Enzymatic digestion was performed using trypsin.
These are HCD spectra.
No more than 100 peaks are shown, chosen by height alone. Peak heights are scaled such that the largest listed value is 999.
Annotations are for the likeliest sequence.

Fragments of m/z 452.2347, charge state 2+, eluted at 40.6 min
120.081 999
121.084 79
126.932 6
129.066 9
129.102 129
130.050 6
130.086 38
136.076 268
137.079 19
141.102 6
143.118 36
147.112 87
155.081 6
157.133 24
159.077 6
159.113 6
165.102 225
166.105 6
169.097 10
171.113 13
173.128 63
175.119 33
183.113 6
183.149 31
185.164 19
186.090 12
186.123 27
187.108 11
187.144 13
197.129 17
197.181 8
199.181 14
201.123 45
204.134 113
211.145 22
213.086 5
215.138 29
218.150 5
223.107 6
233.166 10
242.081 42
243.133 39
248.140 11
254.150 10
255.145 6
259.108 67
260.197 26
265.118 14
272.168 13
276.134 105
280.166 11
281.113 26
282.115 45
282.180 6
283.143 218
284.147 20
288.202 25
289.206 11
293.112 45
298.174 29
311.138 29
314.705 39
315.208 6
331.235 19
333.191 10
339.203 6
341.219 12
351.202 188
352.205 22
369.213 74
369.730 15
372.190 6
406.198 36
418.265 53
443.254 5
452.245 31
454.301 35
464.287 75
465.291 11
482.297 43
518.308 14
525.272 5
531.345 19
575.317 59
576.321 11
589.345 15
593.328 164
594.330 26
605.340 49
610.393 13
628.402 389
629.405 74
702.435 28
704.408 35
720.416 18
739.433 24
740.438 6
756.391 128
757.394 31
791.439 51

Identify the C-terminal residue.
The residue is lysine (K).

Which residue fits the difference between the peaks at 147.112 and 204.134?
The gap comes to 57.022. The residue that fits is glycine (G), residue mass 57.021.

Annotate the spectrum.
120.081 (imm. F) | 121.084 (imm. F isotope) | 129.102 (y1-H2O) | 130.086 (y1-NH3) | 136.076 (imm. Y) | 137.079 (imm. Y isotope) | 147.112 (y1) | 186.123 (y2-H2O) | 187.108 (y2-NH3) | 204.134 (y2) | 215.138 (int. EL-CO) | 243.133 (int. EL) | 265.118 (int. YE-CO) | 283.143 (a2) | 284.147 (a2 isotope) | 293.112 (int. YE) | 311.138 (b2) | 333.191 (y3-H2O) | 351.202 (y3) | 352.205 (y3 isotope) | 406.198 (int. YEL) | 464.287 (y4) | 465.291 (y4 isotope) | 575.317 (y5-H2O) | 576.321 (y5-H2O isotope) | 593.328 (y5) | 594.330 (y5 isotope) | 756.391 (y6) | 757.394 (y6 isotope)

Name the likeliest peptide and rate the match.
FYELFGK, secure, 99%

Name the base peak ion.
m/z: 120.081 | Ion: imm. F | Description: the immonium ion of phenylalanine

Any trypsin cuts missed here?
Zero missed sites.

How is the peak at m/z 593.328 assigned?
The signal at m/z 593.328 corresponds to y5, namely the last 5 residues (ELFGK), charge 1+.